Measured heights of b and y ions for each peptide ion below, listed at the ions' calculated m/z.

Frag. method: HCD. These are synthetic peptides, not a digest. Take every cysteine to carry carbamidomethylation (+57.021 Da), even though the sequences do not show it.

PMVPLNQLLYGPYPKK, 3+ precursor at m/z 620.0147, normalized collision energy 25
(147.113,5) y1; (229.101,36) b2; (316.692,2) y5^2
(328.169,28) b3; (345.203,3) y6^2; (372.261,10) y3
(425.222,2) b4; (426.734,9) y7^2; (483.276,7) y8^2
(538.306,6) b5; (539.818,4) y9^2; (632.377,12) y5
(652.349,6) b6; (660.869,3) y11^2; (689.398,30) y6
(717.411,3) y12^2; (765.938,100) y13^2; (780.407,29) b7
(815.472,50) y14^2; (852.461,50) y7; (880.992,16) y15^2
(893.491,19) b8; (965.545,31) y8; (1006.575,10) b9
(1078.630,7) y9

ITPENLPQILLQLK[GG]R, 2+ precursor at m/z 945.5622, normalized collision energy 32
(175.119,4) y1; (215.139,2) b2; (417.257,1) y2
(441.234,2) b4; (530.341,4) y3; (555.277,4) b5
(611.885,6) y9^2; (658.399,5) y4; (668.361,4) b6
(771.484,9) y5; (838.496,16) y13^2; (884.568,12) y6
(997.652,7) y7; (1125.710,6) y8; (1222.763,100) y9
(1335.847,4) y10; (1449.890,7) y11; (1675.985,2) y13

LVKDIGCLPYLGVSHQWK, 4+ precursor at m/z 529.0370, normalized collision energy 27
(147.113,3) y1; (213.160,5) b2; (229.119,1) y5^3
(333.192,3) y2; (393.713,8) b7^2; (405.549,30) y10^3
(421.219,2) y7^2; (443.243,4) y11^3; (450.255,2) b8^2
(461.251,1) y3; (477.761,7) y8^2; (559.293,9) y9^2
(569.366,2) b5; (598.310,2) y4; (607.819,100) y10^2
(626.387,2) b6; (634.329,11) y16^3; (664.362,9) y11^2
(665.365,2) b12^2; (667.352,3) y17^3; (685.342,6) y5
(744.377,2) y12^2; (772.888,1) y13^2; (784.410,2) y6
(786.418,26) b7; (841.432,12) y7; (886.943,1) y15^2
(899.502,5) b8; (954.516,9) y8; (1117.579,2) y9

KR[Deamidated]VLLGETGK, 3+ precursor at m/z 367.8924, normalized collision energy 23
(147.113,7) y1; (204.134,13) y2; (286.187,1) b2
(302.669,9) y6^2; (305.182,33) y3; (385.256,27) b3
(434.225,7) y4; (491.246,100) y5; (498.340,59) b4
(604.330,23) y6; (611.424,2) b5; (668.445,1) b6

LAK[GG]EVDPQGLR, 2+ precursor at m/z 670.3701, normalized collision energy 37
(175.119,7) y1; (185.128,2) b2; (328.192,1) b5^2
(345.224,4) y3; (427.266,12) b3; (473.283,1) y4
(556.309,1) b4; (570.336,100) y5; (578.309,2) y9^2
(685.363,11) y6; (784.431,18) y7; (913.474,29) y8
(1155.612,6) y9; (1226.649,2) y10

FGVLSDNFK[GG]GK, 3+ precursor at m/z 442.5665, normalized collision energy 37
(147.113,18) y1; (204.134,74) y2; (205.097,76) b2
(297.174,2) y4^2; (304.166,57) b3; (417.250,6) b4
(446.272,100) y3; (593.341,40) y4; (619.309,3) b6
(707.383,14) y5; (822.410,12) y6; (909.442,26) y7
(1022.527,5) y8

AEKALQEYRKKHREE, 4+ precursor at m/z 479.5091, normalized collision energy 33
(148.060,28) y1; (201.087,19) b2; (285.635,11) y4^2
(329.182,5) b3; (349.683,5) y5^2; (382.544,20) y8^3
(400.219,8) b4; (433.204,5) y3; (468.244,9) y10^3
(505.939,8) y11^3; (529.618,57) y12^3; (570.263,14) y4
(572.316,100) y13^3; (573.312,46) y8^2; (609.336,33) b10^2
(615.331,14) y14^3; (637.834,35) y9^2; (701.863,47) y10^2
(758.405,33) y11^2; (793.924,61) y12^2

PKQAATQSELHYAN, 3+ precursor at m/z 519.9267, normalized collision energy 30
(133.061,100) y1; (204.098,11) y2; (226.155,14) b2
(248.648,6) b5^2; (299.171,9) b6^2; (354.214,13) b3
(363.201,16) b7^2; (367.161,5) y3; (417.193,5) y7^2
(425.251,10) b4; (471.238,5) b9^2; (496.288,24) b5
(504.220,23) y4; (596.309,28) b11^2; (597.336,23) b6
(617.304,24) y5; (677.841,10) b12^2; (725.394,7) b7
(730.860,7) y13^2; (746.347,18) y6; (833.379,71) y7
(961.437,10) y8; (1054.553,5) b10

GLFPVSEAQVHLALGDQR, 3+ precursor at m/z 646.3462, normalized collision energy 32
(171.113,16) b2; (175.119,10) y1; (303.178,100) y2
(318.181,15) b3; (415.234,2) b4; (418.204,3) y3
(455.249,6) y8^2; (475.226,14) y4; (504.783,2) y9^2
(568.812,3) y10^2; (583.304,2) b11^2; (588.310,12) y5
(604.331,12) y11^2; (659.347,31) y6; (668.852,7) y12^2
(712.368,80) y13^2; (761.902,26) y14^2; (772.431,16) y7
(801.414,3) b8; (810.429,90) y15^2; (883.963,7) y16^2
(909.490,19) y8; (1008.559,6) y9; (1136.617,3) y10
(1207.654,3) y11; (1423.729,2) y13

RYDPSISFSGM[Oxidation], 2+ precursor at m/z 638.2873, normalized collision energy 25
(166.053,84) y1; (223.075,60) y2; (310.107,70) y3
(435.199,32) b3; (457.175,26) y4; (544.207,51) y5
(619.283,23) b5; (657.291,5) y6; (732.367,100) b6
(819.400,46) b7; (841.376,13) y8; (966.468,82) b8
(1053.500,73) b9; (1110.521,57) b10

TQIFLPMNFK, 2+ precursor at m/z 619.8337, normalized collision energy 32
(147.113,2) y1; (230.114,100) b2; (294.181,4) y2
(343.198,19) b3; (408.224,11) y3; (490.266,2) b4
(539.265,3) y4; (636.317,88) y5; (749.401,22) y6
(896.470,38) y7; (1009.554,36) y8

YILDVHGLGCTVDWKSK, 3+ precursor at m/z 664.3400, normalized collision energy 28
(234.145,5) y2; (277.155,23) b2; (362.240,3) y3
(390.239,1) b3; (505.266,2) b4; (540.761,2) y9^2
(548.319,11) y4; (625.814,3) y11^2; (663.346,9) y5
(694.343,16) y12^2; (743.877,16) y13^2; (762.414,4) y6
(801.391,18) y14^2; (857.933,100) y15^2; (863.462,5) y7
(914.475,13) y16^2; (1023.493,2) y8; (1080.514,6) y9
(1193.598,2) y10; (1250.620,8) y11; (1387.679,1) y12

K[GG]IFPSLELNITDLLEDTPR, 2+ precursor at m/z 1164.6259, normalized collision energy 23
(272.172,6) y2; (356.229,28) b2; (373.219,21) y3
(488.246,9) y4; (503.298,100) b3; (617.289,14) y5
(687.382,8) b5; (730.373,9) y6; (800.466,17) b6
(843.457,15) y7; (913.481,11) y16^2; (929.509,14) b7
(958.484,7) y8; (987.015,95) y17^2; (1042.593,14) b8
(1059.532,19) y9; (1156.636,22) b9; (1172.616,8) y10
(1269.720,18) b10; (1286.659,17) y11; (1399.743,14) y12
(1485.795,10) b12; (1528.785,14) y13; (1598.879,5) b13
(1641.869,4) y14; (1825.954,50) y16; (1956.032,6) b16
(1973.023,13) y17